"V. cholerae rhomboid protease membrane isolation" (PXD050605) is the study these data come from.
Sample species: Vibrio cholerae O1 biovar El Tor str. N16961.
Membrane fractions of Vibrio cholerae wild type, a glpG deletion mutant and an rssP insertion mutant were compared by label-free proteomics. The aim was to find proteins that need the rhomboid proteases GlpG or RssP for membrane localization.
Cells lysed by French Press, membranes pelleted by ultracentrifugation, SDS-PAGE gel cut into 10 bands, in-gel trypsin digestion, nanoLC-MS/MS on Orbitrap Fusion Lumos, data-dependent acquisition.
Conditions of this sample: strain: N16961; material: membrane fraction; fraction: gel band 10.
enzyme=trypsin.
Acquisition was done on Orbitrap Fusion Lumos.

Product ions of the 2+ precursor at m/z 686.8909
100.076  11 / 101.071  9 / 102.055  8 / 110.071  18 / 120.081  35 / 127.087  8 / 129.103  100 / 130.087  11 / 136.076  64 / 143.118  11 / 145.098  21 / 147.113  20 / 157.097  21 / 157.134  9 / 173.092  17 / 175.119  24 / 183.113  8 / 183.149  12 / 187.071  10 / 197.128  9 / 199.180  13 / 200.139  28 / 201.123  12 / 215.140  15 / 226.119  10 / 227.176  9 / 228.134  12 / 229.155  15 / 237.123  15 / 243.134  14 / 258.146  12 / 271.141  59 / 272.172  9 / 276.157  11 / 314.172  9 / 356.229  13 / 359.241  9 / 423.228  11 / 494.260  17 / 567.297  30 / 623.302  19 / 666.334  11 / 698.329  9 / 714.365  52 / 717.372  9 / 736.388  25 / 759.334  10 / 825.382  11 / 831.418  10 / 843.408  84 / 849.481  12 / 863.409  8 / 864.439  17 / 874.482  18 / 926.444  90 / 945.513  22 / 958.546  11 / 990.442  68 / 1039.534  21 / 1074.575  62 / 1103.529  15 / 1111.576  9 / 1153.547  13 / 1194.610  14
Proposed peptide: GIKPIFWGDALR [strong]
Modifications: none; Formula: C66H101N17O15; Monoisotopic mass: 1371.7663 Da; Precursor mass error: +0.7 ppm; Intensity explained: 12%; Backbone bonds with an ion: 5 of 11; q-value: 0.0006; From protein: glycerol-3-phosphate dehydrogenase (VC_A0747, Q9KLJ7); Residues: 507-518
Assigned peaks: y9 1074.575, immonium F 120.081, y1 175.119, y7 864.439, a2 143.118, y3 359.241, y6 717.372
Another precursor seems to contribute: ATYTQTHM(ox)DFIIEAFEK (3+), giving y1 147.113, b2 173.092, y2 276.157, y3 423.228, y4 494.260, y5 623.302, y6 736.388, y9 1111.576